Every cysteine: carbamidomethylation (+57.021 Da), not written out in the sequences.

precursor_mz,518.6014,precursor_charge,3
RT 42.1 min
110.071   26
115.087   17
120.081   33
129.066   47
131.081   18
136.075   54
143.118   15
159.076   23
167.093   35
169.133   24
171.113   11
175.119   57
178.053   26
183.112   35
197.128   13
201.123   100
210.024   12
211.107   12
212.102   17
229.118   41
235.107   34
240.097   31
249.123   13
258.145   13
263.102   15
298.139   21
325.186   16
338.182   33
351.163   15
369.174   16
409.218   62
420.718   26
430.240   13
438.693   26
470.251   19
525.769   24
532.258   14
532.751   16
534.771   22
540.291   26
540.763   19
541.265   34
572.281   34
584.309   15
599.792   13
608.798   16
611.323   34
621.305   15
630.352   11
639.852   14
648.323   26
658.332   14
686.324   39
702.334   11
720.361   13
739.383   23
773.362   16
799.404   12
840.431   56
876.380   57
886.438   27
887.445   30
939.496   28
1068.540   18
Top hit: EVSAVEVTQAHLDR
Probability correct: 99%
PTMs: none
Chemical formula: C65H108N20O24
Calculated mass: 1552.7845 Da
Error: -1.4 ppm
Explained intensity: 35%
Cleavages seen: 9 of 13
Protein match: Glutamyl-tRNA(Gln) amidotransferase subunit A (gatA, A0A9R0NT75)
Taxon: Amycolatopsis mediterranei
Fragment annotation: 110.07 (imm H); 175.12 (y1); 201.12 (a2); 211.11 (b2-18); 229.12 (b2); 258.15 (internal-VSA); 298.14 (b3-18); 369.17 (b4-18); 420.72 (y7(2+)); 470.25 (y8(2+)); 525.77 (y9-18(2+)); 534.77 (y9(2+)); 540.29 (y4); 584.31 (y10(2+)); 611.32 (y5); 739.38 (y6); 840.43 (y7); 939.50 (y8); 1068.54 (y9)

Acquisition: organism=Amycolatopsis mediterranei S699. The sample: material: cells. For digestion, trypsin was used. Spectra from Q Exactive.